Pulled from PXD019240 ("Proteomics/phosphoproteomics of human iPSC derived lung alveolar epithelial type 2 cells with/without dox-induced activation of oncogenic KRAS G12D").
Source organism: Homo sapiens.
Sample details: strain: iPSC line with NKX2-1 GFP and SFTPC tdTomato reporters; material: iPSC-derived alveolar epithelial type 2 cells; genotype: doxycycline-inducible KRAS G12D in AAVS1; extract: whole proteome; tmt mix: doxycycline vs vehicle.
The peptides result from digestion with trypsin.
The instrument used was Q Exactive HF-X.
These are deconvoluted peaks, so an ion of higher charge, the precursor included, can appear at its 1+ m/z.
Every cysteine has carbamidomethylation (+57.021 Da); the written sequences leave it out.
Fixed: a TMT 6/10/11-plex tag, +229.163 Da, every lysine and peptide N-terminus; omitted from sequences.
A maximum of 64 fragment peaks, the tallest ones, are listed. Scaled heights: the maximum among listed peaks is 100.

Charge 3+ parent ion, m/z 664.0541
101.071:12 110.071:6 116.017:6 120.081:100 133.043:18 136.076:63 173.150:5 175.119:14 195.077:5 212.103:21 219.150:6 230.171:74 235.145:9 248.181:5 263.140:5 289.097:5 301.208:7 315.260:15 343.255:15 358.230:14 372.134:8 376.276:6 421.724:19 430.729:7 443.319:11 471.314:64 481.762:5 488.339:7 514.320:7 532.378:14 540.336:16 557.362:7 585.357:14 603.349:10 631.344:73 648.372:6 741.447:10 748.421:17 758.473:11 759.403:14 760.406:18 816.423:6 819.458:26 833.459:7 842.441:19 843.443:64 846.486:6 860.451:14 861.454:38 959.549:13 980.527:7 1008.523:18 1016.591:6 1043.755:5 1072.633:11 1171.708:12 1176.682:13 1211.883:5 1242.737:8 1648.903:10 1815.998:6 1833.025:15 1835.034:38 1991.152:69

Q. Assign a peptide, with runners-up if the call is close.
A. IGNAYAVLSNPEKR (very strong)

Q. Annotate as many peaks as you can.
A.
230.171 → whole tag
136.076 → Imm-Y
819.458 → b6
748.421 → b5
315.260 → a1
343.255 → b1
585.357 → b4
175.119 → y1
532.378 → y2
959.549 → y6
1171.708 → y8
1072.633 → y7
758.473 → y4
741.447 → y4-NH3
1242.737 → y9
514.320 → b3
557.362 → a4

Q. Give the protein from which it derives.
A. DnaJ homolog subfamily B member 14 (DNAJB14, Q8TBM8), residues 152 to 165.

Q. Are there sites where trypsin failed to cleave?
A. The enzyme failed to cut after K13, giving a count of 1.